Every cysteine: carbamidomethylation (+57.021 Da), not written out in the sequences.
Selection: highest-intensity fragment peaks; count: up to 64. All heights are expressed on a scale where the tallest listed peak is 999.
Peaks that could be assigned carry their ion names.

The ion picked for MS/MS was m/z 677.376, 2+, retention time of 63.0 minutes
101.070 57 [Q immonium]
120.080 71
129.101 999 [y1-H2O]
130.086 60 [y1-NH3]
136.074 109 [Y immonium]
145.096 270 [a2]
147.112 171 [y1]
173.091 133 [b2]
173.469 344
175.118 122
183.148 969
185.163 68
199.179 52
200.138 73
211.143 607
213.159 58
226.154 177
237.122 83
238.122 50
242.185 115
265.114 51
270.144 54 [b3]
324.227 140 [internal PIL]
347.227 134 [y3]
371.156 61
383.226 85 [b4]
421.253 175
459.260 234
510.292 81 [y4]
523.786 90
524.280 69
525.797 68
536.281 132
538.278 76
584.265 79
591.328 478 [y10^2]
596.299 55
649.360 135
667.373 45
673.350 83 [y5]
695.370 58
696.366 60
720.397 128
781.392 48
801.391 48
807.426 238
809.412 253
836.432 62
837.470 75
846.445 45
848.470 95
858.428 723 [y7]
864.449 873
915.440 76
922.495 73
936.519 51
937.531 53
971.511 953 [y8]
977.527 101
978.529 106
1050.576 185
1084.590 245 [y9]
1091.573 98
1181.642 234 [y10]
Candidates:
#1 TAPILGQYYTVK, near certain, 99%
Modifications: none
Formula: C64H100N14O18
Monoisotopic mass: 1352.7340 Da
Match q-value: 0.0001
Probable second peptide in the scan: IKPKPSADVNIGSALDFVR, charge 3, m/z 676.38; its peaks: y1 175.118, b2 242.185, y3 421.253, y4 536.281, y5 649.360, y6 720.397, y7 807.426, b8 837.470, y8 864.449, y9 977.527, y10 1091.573

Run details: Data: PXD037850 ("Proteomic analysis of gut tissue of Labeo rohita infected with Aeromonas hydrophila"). The specimen is from Labeo rohita. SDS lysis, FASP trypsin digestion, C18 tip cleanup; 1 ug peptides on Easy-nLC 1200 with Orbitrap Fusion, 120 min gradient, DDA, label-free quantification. Experimental condition: material: intestine tissue; treatment: vehicle (PBS injection); time: 48 hours post infection. The proteins were cleaved with trypsin. The mass spectrometer used was Orbitrap Fusion, with HCD as the fragmentation method.